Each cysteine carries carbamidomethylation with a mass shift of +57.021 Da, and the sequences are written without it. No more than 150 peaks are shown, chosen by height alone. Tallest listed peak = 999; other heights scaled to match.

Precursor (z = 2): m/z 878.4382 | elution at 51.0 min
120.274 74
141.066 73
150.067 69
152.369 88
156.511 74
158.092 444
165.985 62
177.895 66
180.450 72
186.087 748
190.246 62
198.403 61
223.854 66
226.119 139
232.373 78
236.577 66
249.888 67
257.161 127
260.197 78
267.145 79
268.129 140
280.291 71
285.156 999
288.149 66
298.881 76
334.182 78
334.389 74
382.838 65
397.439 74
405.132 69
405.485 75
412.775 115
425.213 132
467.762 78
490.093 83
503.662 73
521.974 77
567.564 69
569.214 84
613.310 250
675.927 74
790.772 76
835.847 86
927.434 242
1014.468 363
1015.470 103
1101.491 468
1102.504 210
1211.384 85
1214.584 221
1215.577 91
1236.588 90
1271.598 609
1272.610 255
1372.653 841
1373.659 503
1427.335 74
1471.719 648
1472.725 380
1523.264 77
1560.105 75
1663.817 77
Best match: NAVVTGLSSGQEYQFR - 0.99
Modifications: none
Mass error: +1.8 ppm
Matched intensity: 70%
Bonds covered: 9 of 15
Protein match: Titin (TTN, Q8WZ42)
Taxon: Homo sapiens
Precursor neutral mass: 1754.862 Da
Labelled peaks:
158.092,a2
186.087,b2
257.161,a3
267.145,b3-H2O
268.129,b3-NH3
285.156,b3
613.310,y4
927.434,y7
1014.468,y8
1015.470,y8 13C
1101.491,y9
1102.504,y9 13C
1214.584,y10
1215.577,y10 13C
1271.598,y11
1272.610,y11 13C
1372.653,y12
1373.659,y12 13C
1471.719,y13
1472.725,y13 13C

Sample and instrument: The sample was sourced from Homo sapiens. Fragmentation type: HCD.